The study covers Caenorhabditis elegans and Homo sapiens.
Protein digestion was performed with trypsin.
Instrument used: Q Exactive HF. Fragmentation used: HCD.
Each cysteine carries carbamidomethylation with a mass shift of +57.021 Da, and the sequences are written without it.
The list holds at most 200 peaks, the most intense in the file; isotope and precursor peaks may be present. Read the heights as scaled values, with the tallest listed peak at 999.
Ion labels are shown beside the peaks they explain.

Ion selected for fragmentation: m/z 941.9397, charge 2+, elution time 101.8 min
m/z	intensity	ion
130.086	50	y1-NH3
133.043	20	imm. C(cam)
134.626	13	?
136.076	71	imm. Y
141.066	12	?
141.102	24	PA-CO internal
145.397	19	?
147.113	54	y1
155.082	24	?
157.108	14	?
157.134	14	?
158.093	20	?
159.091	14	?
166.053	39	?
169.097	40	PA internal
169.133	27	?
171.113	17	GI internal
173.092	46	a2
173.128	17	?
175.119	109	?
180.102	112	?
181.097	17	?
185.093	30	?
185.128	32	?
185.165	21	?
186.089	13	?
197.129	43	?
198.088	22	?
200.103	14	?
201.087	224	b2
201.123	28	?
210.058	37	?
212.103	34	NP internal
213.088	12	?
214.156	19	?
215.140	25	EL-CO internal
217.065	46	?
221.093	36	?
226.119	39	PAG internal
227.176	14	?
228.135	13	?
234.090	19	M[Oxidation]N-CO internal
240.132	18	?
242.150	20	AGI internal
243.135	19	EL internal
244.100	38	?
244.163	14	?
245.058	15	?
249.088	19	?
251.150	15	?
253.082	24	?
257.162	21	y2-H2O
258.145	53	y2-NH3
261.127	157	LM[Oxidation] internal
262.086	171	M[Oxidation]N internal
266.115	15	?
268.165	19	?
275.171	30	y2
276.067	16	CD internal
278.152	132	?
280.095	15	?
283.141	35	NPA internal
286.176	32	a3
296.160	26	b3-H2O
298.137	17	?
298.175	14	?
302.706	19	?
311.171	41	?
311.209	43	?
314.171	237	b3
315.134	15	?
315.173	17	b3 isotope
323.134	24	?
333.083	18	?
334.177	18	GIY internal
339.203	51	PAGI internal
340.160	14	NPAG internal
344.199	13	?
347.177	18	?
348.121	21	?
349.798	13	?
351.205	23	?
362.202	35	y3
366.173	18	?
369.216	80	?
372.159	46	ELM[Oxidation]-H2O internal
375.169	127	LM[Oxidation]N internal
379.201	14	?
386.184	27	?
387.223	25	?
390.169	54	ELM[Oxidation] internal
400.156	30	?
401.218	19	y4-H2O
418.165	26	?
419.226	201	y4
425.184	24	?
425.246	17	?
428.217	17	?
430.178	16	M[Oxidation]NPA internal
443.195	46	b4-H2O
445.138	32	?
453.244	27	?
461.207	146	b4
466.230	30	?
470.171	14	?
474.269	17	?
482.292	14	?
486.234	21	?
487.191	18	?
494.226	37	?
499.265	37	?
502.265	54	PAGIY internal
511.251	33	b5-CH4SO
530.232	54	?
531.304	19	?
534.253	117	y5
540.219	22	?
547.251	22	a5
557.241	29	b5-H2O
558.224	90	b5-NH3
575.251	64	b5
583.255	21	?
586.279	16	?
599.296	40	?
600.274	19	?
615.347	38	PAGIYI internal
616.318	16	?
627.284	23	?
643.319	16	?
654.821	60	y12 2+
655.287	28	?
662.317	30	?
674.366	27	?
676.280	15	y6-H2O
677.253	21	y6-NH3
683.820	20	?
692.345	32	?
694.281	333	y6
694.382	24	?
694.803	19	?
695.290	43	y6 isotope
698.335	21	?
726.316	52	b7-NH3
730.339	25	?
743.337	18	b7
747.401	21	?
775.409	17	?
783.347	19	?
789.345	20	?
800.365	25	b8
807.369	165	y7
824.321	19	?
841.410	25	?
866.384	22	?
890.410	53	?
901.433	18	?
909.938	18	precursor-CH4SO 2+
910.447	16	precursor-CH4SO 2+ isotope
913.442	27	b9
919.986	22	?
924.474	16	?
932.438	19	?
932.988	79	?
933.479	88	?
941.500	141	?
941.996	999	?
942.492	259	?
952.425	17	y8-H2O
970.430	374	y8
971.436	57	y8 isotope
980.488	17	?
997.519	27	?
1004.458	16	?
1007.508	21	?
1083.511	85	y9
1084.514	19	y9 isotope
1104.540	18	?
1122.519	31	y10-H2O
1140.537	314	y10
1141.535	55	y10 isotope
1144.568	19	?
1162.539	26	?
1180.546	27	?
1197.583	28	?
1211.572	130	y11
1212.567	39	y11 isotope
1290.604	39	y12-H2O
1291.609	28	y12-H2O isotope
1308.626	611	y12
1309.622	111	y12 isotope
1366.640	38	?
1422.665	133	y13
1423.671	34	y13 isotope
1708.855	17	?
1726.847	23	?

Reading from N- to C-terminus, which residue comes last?
Lysine [K].

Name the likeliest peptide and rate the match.
  AELM[Oxidation]NPAGIYICDGSQK (confidence 99%)

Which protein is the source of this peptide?
Phosphoenolpyruvate carboxykinase [GTP] (pck-1, O44906, Caenorhabditis elegans), residues 52 to 68.

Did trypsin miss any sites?
No, none.

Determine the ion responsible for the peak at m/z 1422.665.
m/z: 1422.665 | Ion: y13 | Description: the last 13 residues (NPAGIYICDGSQK), charge 1+

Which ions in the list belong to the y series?
y1, y2, y3, y4, y5, y6, y7, y8, y9, y10, y11, y12 and y13.